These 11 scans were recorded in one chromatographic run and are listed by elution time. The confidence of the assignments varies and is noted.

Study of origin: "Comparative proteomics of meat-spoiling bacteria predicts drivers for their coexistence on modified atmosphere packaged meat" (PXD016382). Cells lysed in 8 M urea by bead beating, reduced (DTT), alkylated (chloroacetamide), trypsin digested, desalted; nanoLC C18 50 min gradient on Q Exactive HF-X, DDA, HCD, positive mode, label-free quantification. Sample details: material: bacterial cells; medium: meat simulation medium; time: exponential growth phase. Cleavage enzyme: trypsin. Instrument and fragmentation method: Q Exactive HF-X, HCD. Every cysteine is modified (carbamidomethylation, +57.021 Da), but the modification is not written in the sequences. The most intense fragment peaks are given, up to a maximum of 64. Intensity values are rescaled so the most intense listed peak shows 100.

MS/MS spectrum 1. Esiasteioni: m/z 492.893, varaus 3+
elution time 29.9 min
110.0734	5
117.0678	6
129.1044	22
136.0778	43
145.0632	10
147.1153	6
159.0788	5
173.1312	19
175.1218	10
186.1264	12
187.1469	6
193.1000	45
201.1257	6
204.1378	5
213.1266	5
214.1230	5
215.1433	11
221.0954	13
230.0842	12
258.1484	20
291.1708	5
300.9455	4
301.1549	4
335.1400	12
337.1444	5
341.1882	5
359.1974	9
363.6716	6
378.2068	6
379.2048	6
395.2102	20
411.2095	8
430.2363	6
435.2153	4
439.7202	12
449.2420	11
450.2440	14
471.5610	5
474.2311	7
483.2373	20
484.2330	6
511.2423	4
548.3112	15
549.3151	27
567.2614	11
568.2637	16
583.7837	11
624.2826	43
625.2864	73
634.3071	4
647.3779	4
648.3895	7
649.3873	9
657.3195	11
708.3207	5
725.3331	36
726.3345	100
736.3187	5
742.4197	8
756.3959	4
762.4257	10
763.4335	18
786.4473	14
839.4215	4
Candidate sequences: {"YM(ox)GTDHVENID(-h2o)GK": "30%", "YM(ox)GTDHVE(-h2o)NIDGK": "5%", "none of these": "65%"}
These differ only in where the modification sits.
Fragment assignments (top candidate): Imm-H = 110.0734 | y1-H2O = 129.1044 | Imm-Y = 136.0778 | y1 = 147.1153 | y2-H2O = 186.1264 | y2 = 204.1378 | y3 = 301.1549 | parent-CH4SO(3+) = 471.5610 | y11(2+) = 583.7837 | y6 = 657.3195 | y7 = 756.3959

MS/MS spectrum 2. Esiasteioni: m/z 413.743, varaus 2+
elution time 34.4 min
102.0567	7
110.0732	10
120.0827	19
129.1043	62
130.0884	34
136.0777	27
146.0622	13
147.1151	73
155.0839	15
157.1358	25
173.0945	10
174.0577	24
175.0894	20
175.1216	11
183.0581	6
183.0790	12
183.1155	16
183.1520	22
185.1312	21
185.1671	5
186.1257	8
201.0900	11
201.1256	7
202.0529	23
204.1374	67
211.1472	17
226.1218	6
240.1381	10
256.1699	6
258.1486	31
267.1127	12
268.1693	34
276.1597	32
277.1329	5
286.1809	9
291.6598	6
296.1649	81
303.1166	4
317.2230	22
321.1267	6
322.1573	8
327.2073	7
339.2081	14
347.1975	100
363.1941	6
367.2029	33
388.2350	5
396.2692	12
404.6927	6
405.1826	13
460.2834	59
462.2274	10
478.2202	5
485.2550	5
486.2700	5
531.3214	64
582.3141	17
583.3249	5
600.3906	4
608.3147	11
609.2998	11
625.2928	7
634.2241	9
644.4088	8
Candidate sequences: {"(pyro)-EALAIAEK": "75%", "none of these": "25%"}
Fragment assignments: Imm-E = 102.0567 | y1-H2O = 129.1043 | y1-NH3 = 130.0884 | y1 = 147.1151 | a2 = 155.0839 | internal-AL-CO = 157.1358 | internal-AE-CO = 173.0945 | b2 = 183.0790 | internal-AL = 185.1312 | internal-AE = 201.0900 | internal-ALA = 256.1699 | y2-H2O = 258.1486 | a3 = 268.1693 | y2 = 276.1597 | b3 = 296.1649 | a4 = 339.2081 | y3 = 347.1975 | b4 = 367.2029 | y4 = 460.2834 | y5 = 531.3214 | y6 = 644.4088

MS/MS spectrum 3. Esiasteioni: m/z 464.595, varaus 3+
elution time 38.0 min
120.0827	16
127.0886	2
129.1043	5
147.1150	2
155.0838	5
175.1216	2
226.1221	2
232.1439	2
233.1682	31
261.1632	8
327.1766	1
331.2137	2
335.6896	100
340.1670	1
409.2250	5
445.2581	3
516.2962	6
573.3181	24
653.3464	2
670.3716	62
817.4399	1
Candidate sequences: {"KESDIELTVAGTK at M+1": "35%", "none of these": "65%"}
Fragment assignments: y1 = 147.1150

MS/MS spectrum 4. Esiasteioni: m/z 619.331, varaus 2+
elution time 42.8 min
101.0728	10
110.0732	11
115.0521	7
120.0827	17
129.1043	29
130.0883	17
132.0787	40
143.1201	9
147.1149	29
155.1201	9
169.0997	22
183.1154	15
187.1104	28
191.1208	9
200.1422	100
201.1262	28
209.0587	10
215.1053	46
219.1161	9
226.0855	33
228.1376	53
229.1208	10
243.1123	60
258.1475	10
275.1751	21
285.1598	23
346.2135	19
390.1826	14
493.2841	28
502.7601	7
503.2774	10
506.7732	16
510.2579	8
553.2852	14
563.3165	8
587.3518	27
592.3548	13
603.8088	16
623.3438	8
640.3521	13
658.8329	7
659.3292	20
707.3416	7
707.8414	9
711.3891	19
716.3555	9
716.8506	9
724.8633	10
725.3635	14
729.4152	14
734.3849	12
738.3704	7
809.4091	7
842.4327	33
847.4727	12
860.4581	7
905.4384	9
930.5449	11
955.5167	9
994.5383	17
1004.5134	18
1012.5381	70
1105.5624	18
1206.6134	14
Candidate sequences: {"NQFIM(ox)PEITK at M+1": "75%", "none of these": "25%"}
Fragment assignments: Imm-Q = 101.0728 | Imm-F = 120.0827 | y1-H2O = 129.1043 | y1-NH3 = 130.0883 | y1 = 147.1149 | b2-NH3 = 226.0855 | b2 = 243.1123 | b3 = 390.1826 | y5 = 587.3518 | y6 = 734.3849 | y7 = 847.4727 | y8-CH4SO = 930.5449 | y8 = 994.5383

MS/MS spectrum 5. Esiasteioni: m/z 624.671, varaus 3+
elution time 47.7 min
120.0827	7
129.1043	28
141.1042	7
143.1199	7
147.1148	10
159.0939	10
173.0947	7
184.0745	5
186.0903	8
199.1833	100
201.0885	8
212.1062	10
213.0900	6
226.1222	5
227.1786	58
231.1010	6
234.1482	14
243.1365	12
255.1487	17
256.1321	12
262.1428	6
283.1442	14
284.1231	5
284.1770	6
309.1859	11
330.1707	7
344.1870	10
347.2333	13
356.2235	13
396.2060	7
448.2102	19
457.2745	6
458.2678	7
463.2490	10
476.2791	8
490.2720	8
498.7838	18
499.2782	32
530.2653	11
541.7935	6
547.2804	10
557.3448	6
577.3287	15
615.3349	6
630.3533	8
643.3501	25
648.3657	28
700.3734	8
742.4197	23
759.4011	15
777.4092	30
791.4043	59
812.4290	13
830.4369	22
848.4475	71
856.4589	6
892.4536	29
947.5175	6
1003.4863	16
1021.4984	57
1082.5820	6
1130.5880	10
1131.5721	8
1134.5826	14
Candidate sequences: {"ANKTDLVNS(-h2o)VAEATELSK": "90%"}
Protein match: HU family DNA-binding protein (hbs, A0A1D2JWY2)
Fragment assignments: y1-H2O = 129.1043 | y1 = 147.1148 | b2 = 186.0903 | y2 = 234.1482 | internal-VNS(-h2o) = 283.1442 | internal-TDL = 330.1707 | internal-TEL = 344.1870 | y3 = 347.2333 | y4-H2O = 458.2678 | b9(2+) = 463.2490 | y4 = 476.2791 | b5 = 530.2653 | y5 = 577.3287 | y12(2+) = 615.3349 | y6-H2O = 630.3533 | b6 = 643.3501 | y6 = 648.3657 | b7 = 742.4197 | y7-H2O = 759.4011 | y7 = 777.4092 | y8-H2O = 830.4369 | y8 = 848.4475 | b8 = 856.4589 | y9 = 947.5175 | y11 = 1130.5880

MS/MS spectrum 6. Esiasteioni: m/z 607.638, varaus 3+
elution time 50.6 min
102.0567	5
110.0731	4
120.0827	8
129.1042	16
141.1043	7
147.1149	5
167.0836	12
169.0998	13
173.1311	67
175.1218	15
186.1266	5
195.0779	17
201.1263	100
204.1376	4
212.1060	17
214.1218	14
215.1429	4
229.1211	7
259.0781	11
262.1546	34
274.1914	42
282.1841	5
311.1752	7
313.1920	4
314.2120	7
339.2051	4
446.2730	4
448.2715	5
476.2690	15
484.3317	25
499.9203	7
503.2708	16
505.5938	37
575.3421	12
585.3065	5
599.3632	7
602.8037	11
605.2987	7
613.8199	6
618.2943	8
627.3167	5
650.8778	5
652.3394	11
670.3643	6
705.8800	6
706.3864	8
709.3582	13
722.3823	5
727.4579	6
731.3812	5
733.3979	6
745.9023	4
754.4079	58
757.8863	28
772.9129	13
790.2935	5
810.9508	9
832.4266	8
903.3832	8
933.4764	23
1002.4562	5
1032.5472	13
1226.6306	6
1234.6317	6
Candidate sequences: {"EM(ox)DEEW(diox)LLKDPIVR": "35%", "none of these": "65%"}
Fragment assignments: a1 = 102.0567 | y1 = 175.1218 | b2-H2O = 259.0781 | y2 = 274.1914 | y4 = 484.3317 | y5 = 599.3632 | y10(2+) = 650.8778 | y6 = 727.4579 | y12(2+) = 772.9129

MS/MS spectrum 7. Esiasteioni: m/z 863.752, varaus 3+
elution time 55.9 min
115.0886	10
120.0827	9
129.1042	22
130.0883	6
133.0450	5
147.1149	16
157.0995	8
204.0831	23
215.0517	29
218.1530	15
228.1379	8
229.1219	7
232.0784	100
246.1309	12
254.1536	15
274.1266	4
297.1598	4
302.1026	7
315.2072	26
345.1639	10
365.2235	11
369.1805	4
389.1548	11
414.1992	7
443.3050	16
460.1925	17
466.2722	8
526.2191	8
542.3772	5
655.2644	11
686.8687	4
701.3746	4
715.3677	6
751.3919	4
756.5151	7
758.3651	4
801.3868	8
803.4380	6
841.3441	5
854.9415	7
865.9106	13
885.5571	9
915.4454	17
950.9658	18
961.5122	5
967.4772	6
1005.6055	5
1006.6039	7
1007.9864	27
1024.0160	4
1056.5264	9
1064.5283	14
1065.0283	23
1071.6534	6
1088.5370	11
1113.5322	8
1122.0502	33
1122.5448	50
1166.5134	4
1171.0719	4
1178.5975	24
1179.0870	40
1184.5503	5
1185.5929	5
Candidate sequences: {"ACIDLNAVEFNRPMEETMTFAK at M+2": "99%"}
Protein match: 5-dehydro-2-deoxygluconokinase (iolC, A0A1D2KH85)
Fragment assignments: Imm-F = 120.0827 | y1-H2O = 129.1042 | y1-NH3 = 130.0883 | Imm-C(cam) = 133.0450 | y1 = 147.1149 | a2 = 204.0831 | y2 = 218.1530 | internal-LN = 228.1379 | internal-ID = 229.1219 | b2 = 232.0784 | internal-CI-CO = 246.1309 | internal-CI = 274.1266 | b3 = 345.1639 | y3 = 365.2235 | internal-CID = 389.1548 | b4 = 460.1925 | y4 = 466.2722 | b7 = 758.3651 | y13(2+) = 801.3868 | y14(2+) = 865.9106 | y15(2+) = 915.4454 | y16(2+) = 950.9658 | y17(2+) = 1007.9864 | y18(2+) = 1064.5283 | y18(2+) isotope = 1065.0283 | y19-NH3(2+) = 1113.5322 | y19(2+) = 1122.0502 | y19(2+) isotope = 1122.5448 | y10 = 1184.5503

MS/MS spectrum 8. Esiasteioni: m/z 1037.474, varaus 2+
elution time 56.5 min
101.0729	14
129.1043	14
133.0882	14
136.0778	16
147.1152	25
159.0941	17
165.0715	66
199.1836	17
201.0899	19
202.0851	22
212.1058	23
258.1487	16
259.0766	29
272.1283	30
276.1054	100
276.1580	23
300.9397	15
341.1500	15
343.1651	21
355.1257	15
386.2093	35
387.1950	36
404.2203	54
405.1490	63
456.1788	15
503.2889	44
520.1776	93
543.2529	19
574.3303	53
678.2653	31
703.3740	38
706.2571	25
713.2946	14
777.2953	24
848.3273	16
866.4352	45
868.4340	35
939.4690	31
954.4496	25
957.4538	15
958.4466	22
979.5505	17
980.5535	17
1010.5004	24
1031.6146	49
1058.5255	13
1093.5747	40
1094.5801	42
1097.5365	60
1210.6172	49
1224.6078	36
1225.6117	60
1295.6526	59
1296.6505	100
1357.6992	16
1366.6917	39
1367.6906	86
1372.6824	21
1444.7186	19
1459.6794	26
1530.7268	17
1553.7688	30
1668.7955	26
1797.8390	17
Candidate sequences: {"M(ox)QEDWAAMNLYEAVQEK at M+2": "99%"}
Protein match: Isoleucine--tRNA ligase (ileS, A0A1D2JR27)
Fragment assignments: Imm-Q = 101.0729 | y1-H2O = 129.1043 | Imm-Y = 136.0778 | y1 = 147.1152 | Imm-W = 159.0941 | internal-EA = 201.0899 | b2-CH4SO = 212.1058 | y2-H2O = 258.1487 | b2-NH3 = 259.0766 | b2 = 276.1054 | y2 = 276.1580 | b3-CH4SO = 341.1500 | y3-H2O = 386.2093 | y3-NH3 = 387.1950 | y3 = 404.2203 | b3 = 405.1490 | b4-CH4SO = 456.1788 | y4 = 503.2889 | b4 = 520.1776 | y5 = 574.3303 | a5 = 678.2653 | y6 = 703.3740 | b5 = 706.2571 | b6-CH4SO = 713.2946 | b6 = 777.2953 | b7 = 848.3273 | y7 = 866.4352 | y16-NH3(2+) = 954.4496 | y9 = 1093.5747 | y9 isotope = 1094.5801 | y10 = 1224.6078 | y10 isotope = 1225.6117 | y11 = 1295.6526 | y11 isotope = 1296.6505 | y12 = 1366.6917 | y12 isotope = 1367.6906

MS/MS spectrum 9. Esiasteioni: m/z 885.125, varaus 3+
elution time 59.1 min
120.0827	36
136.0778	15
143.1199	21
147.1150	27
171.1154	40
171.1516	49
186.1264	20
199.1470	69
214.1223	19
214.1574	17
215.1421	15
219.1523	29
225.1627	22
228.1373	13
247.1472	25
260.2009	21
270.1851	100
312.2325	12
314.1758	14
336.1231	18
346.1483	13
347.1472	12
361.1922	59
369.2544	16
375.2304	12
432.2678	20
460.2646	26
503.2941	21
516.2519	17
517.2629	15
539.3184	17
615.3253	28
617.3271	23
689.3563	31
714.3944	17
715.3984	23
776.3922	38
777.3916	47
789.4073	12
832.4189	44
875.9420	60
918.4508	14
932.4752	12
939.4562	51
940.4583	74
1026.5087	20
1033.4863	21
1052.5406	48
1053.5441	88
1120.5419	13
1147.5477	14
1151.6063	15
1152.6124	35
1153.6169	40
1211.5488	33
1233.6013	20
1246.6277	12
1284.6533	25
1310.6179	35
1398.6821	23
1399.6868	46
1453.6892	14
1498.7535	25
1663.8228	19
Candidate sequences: {"VVITGMGMISPLGYTVDESYHNLR at M+1": "90%"}
Protein match: 3-oxoacyl-[acyl-carrier-protein] synthase 2 (fabF, A0A1D2LPD4)
Fragment assignments: Imm-Y = 136.0778 | a2 = 171.1516 | b2 = 199.1470 | b3 = 312.2325 | y4 = 539.3184 | b8 = 789.4073 | y14(2+) = 832.4189 | y15(2+) = 875.9420 | y7 = 918.4508 | y16(2+) = 932.4752 | y18(2+) = 1026.5087 | y8 = 1033.4863 | y20(2+) = 1120.5419 | y10 = 1233.6013 | y12 = 1453.6892 | y14 = 1663.8228

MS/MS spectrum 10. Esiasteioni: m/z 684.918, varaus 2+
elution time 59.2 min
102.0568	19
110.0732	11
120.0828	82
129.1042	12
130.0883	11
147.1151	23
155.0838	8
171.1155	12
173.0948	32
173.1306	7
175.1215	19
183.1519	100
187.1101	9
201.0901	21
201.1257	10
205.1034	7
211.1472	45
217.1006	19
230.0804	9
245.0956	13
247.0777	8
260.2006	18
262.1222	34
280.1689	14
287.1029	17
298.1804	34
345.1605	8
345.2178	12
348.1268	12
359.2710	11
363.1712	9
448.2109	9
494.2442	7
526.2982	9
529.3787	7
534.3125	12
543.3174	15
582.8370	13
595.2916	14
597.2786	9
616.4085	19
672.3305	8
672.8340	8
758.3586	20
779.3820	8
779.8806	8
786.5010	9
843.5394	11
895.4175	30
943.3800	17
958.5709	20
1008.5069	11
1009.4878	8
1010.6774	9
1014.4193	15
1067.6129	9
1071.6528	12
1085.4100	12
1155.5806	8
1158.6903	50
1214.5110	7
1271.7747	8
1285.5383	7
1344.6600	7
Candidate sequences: {"PLSLDNISGIVLK": "99%"}
Protein match: Chaperone protein ClpB (clpB, A0A2X0QM83)
Fragment assignments: y1-H2O = 129.1042 | y1-NH3 = 130.0883 | y1 = 147.1151 | a2 = 183.1519 | b2 = 211.1472 | y2 = 260.2006 | b3-H2O = 280.1689 | b3 = 298.1804 | y3 = 359.2710 | b5 = 526.2982 | y5 = 529.3787 | y6 = 616.4085 | y8 = 843.5394 | y9 = 958.5709 | y10 = 1071.6528 | y11 = 1158.6903 | y12 = 1271.7747

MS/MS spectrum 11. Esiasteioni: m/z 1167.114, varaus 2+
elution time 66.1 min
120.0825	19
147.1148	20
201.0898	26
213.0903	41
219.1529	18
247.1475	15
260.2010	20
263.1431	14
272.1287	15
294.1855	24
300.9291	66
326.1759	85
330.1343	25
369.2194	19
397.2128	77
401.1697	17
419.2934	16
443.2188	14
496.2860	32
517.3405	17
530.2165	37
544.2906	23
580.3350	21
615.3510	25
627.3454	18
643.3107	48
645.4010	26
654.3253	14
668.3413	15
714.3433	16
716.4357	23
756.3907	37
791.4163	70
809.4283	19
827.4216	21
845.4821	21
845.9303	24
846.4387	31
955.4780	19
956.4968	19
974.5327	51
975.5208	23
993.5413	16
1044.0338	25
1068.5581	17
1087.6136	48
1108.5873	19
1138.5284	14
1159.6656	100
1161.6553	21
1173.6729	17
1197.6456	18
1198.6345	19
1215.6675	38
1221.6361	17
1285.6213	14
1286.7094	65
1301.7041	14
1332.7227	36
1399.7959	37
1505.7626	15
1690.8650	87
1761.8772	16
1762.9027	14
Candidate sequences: {"VFPDLAPEDQIDALW(ox)EAIFK": "35%", "none of these": "65%"}
Fragment assignments: Imm-F = 120.0825 | y1 = 147.1148 | a2 = 219.1529 | b2 = 247.1475 | y2 = 294.1855 | internal-PDL = 326.1759 | internal-PDLA = 397.2128 | y6-H2O = 791.4163 | y6 = 809.4283 | y14(2+) = 845.9303 | y14(2+) isotope = 846.4387 | y18(2+) = 1044.0338 | y9 = 1108.5873 | y14 = 1690.8650 | y15 = 1761.8772